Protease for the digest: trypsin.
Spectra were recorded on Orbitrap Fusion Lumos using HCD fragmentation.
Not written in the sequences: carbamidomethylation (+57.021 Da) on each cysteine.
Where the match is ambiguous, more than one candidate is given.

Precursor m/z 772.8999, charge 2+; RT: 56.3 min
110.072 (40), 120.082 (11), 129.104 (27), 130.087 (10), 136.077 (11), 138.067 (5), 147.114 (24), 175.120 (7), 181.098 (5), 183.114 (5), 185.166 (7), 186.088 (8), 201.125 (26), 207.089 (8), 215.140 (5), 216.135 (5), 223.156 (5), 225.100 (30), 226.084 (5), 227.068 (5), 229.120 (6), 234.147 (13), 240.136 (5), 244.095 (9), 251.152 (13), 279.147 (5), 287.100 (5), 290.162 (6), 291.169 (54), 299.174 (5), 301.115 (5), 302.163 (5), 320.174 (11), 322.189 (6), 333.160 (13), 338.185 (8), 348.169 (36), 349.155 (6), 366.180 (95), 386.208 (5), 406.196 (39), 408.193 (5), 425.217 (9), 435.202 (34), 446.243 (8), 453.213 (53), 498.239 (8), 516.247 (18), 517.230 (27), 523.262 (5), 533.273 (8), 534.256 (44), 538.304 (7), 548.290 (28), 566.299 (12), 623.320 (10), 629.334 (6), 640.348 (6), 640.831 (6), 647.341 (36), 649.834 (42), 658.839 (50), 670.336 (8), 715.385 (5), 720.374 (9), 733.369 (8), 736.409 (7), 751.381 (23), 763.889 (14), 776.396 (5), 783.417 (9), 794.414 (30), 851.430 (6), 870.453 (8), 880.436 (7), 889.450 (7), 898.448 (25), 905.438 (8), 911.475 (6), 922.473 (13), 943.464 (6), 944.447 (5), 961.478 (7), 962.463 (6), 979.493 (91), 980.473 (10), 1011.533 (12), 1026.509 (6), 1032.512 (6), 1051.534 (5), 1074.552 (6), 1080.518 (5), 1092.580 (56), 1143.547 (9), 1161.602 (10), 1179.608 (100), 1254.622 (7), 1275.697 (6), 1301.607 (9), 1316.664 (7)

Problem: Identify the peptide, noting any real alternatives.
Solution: DLHSLGQFIQDGSK, near certain, 99%

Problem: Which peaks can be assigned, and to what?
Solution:
* 110.072 = Imm-H
* 120.082 = Imm-F
* 129.104 = y1-H2O
* 130.087 = y1-NH3
* 147.114 = y1
* 186.088 = int(GQ)
* 201.125 = a2
* 207.089 = int(HS-H2O)
* 216.135 = y2-H2O
* 223.156 = int(LH-CO)
* 225.100 = int(HS)
* 229.120 = b2
* 234.147 = y2
* 244.095 = int(QD)
* 251.152 = int(LH)
* 291.169 = y3
* 299.174 = int(LGQ)
* 301.115 = int(QDG)
* 333.160 = int(GQF)
* 338.185 = a3
* 348.169 = b3-H2O
* 366.180 = b3
* 386.208 = int(SLGQ)
* 406.196 = y4
* 425.217 = a4
* 435.202 = b4-H2O
* 446.243 = int(LGQF)
* 453.213 = b4
* 516.247 = y5-H2O
* 517.230 = y5-NH3
* 534.256 = y5
* 538.304 = a5
* 548.290 = b5-H2O
* 566.299 = b5
* 623.320 = b6
* 629.334 = y6-H2O
* 647.341 = y6
* 649.834 = y12-H2O++
* 658.839 = y12++
* 715.385 = y13++
* 733.369 = b7-H2O
* 751.381 = b7
* 763.889 = precursor-H2O++
* 776.396 = y7-H2O
* 794.414 = y7
* 870.453 = a8
* 880.436 = b8-H2O
* 898.448 = b8
* 905.438 = y8-NH3
* 922.473 = y8
* 961.478 = y9-H2O
* 962.463 = y9-NH3
* 979.493 = y9
* 1011.533 = b9
* 1092.580 = y10
* 1161.602 = y11-H2O
* 1179.608 = y11
* 1254.622 = b11
* 1316.664 = y12

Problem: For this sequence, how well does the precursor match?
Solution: Error +14.3 ppm vs. calculated m/z 772.8888.